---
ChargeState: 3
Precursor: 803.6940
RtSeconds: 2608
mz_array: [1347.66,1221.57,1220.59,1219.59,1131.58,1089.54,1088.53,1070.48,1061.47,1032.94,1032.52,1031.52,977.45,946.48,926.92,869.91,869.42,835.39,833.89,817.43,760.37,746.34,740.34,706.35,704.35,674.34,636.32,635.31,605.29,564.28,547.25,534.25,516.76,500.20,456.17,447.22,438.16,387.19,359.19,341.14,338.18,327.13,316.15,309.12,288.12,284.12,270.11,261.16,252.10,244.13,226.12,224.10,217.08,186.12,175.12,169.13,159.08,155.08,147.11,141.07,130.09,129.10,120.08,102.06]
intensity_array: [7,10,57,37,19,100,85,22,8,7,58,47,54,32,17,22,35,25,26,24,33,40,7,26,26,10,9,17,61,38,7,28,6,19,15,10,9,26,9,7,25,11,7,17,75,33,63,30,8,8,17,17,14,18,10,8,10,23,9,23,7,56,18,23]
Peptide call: DGPGETDAFGN(deam)SEGKELVASGENK
Probability: 98%
Could also be: none in contention
Mods: deamidation on N11
Molecular formula: C99H153N27O43
Mass error: -0.6 ppm
Cleavages seen: 18 of 23
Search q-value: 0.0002
Observed mass: 2408.060 Da
Order not fixed by the main ion series: D1-G2, G10-N11, S12-E13, G14-K15, G21-E22
Interpreted peaks:
- y1, 147.11
- y2, 261.16
- y4, 447.22
- y5, 534.25
- y6, 605.29
- y7, 704.35
- y8, 817.43
- y9, 946.48
- y11, 1131.58
- y13, 1347.66
- y13 2+, 674.34
- y15 2+, 760.37
- y16 2+, 833.89
- y17 2+, 869.42
- y18 2+, 926.92
- y19 2+, 977.45
- y21 2+, 1070.48
- y22 3+, 746.34
- b3, 270.11
- b4, 327.13
- b5, 456.17
- y1-H2O, 129.10
- y1-NH3, 130.09
- y2-NH3, 244.13
- y21-H2O 2+, 1061.47
- b3-H2O, 252.10
- b4-H2O, 309.12
- b5-H2O, 438.16
- int PGE, 284.12
- int GET, 288.12
- int GPGE, 341.14
- int PGETD, 500.20
- E immonium, 102.06
- F immonium, 120.08

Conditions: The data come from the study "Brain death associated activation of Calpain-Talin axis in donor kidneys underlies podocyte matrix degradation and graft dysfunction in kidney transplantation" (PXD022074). Origin (species): Homo sapiens. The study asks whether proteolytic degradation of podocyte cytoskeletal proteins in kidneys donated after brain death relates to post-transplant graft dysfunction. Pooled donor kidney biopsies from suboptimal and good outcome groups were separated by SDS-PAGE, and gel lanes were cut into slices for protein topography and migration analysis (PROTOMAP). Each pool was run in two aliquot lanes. The digest was prepared with trypsin. Acquired on Q Exactive HF.